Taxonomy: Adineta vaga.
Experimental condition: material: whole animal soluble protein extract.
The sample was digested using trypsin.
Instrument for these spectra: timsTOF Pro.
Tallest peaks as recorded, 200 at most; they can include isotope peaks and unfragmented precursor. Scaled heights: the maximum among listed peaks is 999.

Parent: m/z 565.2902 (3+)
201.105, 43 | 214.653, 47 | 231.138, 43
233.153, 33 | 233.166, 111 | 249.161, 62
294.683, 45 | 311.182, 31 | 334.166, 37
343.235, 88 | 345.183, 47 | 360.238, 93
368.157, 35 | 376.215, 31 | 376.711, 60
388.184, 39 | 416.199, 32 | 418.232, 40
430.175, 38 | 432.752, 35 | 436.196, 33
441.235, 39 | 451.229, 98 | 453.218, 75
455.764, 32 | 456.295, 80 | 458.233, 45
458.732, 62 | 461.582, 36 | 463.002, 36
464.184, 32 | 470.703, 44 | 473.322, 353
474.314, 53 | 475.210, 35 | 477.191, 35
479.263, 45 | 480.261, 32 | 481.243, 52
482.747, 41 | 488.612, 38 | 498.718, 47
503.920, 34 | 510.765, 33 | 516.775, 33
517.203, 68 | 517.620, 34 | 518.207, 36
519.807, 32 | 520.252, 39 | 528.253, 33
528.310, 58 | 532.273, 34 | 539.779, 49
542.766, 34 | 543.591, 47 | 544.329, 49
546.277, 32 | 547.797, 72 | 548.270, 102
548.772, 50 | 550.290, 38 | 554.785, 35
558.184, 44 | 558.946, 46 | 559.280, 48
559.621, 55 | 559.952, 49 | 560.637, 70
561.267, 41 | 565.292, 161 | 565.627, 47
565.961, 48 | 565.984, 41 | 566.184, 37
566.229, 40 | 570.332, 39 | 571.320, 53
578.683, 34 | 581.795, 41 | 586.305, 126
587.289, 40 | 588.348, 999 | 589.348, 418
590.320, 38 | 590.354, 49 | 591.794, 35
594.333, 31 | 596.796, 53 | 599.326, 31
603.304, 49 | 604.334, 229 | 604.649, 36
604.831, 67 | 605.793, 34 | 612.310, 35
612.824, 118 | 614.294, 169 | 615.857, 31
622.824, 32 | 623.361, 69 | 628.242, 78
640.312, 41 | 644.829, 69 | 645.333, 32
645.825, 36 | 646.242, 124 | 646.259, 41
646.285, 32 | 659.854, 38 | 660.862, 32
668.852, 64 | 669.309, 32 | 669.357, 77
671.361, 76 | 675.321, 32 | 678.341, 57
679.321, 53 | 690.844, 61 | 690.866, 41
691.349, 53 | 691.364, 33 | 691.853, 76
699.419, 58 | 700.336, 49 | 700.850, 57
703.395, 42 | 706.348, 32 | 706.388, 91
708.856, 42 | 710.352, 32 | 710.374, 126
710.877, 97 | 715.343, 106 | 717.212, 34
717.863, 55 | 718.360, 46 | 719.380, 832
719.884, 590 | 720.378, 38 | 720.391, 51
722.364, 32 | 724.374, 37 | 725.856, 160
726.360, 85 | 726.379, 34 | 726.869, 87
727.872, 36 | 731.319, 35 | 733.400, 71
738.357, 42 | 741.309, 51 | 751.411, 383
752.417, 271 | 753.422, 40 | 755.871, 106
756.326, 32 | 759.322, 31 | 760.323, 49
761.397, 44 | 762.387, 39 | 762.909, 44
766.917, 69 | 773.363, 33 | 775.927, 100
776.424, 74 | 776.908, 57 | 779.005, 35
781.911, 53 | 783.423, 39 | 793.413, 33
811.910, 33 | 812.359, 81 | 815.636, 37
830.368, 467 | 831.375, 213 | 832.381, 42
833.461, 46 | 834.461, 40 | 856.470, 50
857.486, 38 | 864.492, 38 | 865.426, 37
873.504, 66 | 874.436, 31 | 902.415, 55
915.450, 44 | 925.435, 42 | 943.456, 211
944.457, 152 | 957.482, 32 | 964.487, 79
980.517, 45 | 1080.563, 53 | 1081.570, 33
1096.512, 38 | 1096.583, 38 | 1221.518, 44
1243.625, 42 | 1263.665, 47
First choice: ALEHYTDLYDIK[Carbamidomethyl]R
Confidence in the match: likely
Precursor neutral mass: 1692.849 Da
Labelled peaks: y4^2+ (294.683), y2 (360.238), y5^2+ (376.215), int EHY (430.175), y6^2+ (432.752), b4 (451.229), y3-17 (456.295), y3 (473.322), y11^3+ (503.920), int HYTD (517.203), int HYTD M+1 (518.207), y8-17^2+ (532.273), precursor-17^3+ (559.621), precursor-17^3+ M+1 (559.952), precursor^3+ (565.292), precursor^3+ M+1 (565.627), precursor^3+ M+2 (565.961), y4-18 (570.332), y4-17 (571.320), y4 (588.348), y4 M+1 (589.348), y4 M+2 (590.354), b5 (614.294), y10^2+ (690.844), y10^2+ M+1 (691.349), y10^2+ M+2 (691.853), b6 (715.343), y5-18 (733.400), y5 (751.411), y5 M+1 (752.417), y5 M+2 (753.422), y12^2+ (811.910), b7-18 (812.359), b7 (830.368), b7 M+1 (831.375), b7 M+2 (832.381), y6 (864.492), b8-18 (925.435), b8 (943.456), b8 M+1 (944.457), y8 (1080.563), y8 M+1 (1081.570), b10 (1221.518), y9 (1243.625)